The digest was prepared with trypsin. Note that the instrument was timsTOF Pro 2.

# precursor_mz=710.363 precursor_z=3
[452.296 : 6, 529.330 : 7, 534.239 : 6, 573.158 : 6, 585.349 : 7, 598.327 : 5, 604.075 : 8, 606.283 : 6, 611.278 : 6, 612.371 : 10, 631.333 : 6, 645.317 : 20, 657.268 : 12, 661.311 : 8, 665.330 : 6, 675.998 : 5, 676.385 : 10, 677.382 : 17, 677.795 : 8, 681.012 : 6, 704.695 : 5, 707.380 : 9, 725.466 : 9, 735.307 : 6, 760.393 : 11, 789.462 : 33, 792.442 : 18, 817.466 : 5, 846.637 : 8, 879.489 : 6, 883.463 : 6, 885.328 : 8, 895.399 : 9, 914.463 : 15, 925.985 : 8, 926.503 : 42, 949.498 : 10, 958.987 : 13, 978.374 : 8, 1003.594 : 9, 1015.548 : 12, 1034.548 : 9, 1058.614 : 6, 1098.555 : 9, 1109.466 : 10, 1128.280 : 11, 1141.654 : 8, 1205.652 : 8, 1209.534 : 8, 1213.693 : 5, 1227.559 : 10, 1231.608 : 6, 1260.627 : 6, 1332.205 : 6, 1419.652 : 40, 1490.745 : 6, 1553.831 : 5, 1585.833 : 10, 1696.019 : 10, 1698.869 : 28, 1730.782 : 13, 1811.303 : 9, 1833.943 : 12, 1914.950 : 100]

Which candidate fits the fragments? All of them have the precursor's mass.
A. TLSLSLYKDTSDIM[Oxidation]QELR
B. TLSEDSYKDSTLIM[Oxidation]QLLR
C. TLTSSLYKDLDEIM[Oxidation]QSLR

Chosen: B (TLSEDSYKDSTLIM[Oxidation]QLLR).

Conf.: 99%
What each peak is:
676.385  y5
704.695  precursor-NH3 3+
725.466  y6-CH4SO
789.462  y6
792.442  y13 2+
914.463  y15 2+
1003.594  y8
1109.466  b10-NH3
1141.654  y10-CH4SO
1205.652  y10
1209.534  b11-H2O
1227.559  b11
1698.869  y14
1914.950  y16